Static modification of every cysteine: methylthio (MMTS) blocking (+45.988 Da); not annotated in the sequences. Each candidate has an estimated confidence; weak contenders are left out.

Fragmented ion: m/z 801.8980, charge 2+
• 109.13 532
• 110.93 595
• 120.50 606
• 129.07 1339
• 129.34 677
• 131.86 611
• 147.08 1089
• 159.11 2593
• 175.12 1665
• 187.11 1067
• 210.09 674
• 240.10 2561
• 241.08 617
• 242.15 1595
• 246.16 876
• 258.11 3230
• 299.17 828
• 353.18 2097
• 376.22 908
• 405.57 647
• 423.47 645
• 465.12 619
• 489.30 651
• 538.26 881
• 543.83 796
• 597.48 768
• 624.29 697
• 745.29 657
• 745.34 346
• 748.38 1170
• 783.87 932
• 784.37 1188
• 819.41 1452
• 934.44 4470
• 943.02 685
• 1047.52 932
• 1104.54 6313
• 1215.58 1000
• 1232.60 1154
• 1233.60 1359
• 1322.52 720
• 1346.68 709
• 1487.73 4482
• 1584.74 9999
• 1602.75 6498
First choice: EQLQGIN(+0.98)ASSAAWAR
P(correct): 0.99
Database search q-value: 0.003; Order not fixed by the main ion series: E1-Q2, S9-W13
What each peak is:
1104.54: y11
934.44: y9
258.11: b2
240.10: b2-H2O
353.18: b3-H2O
175.12: y1
819.41: y8
1233.60: y12 M+1
748.38: y7
1232.60: y12
1215.58: y12-NH3
1047.52: y10
538.26: b5-H2O
246.16: y2
299.17: internal LQG
241.08: b2-NH3

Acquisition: The sample comes from Mus musculus. Sample conditions: strain: C57BL/6; material: pancreas; health: normal; extract: extracellular matrix proteins. Enzymatic digestion was performed using trypsin. The mass spectrometer was Q Exactive HF-X.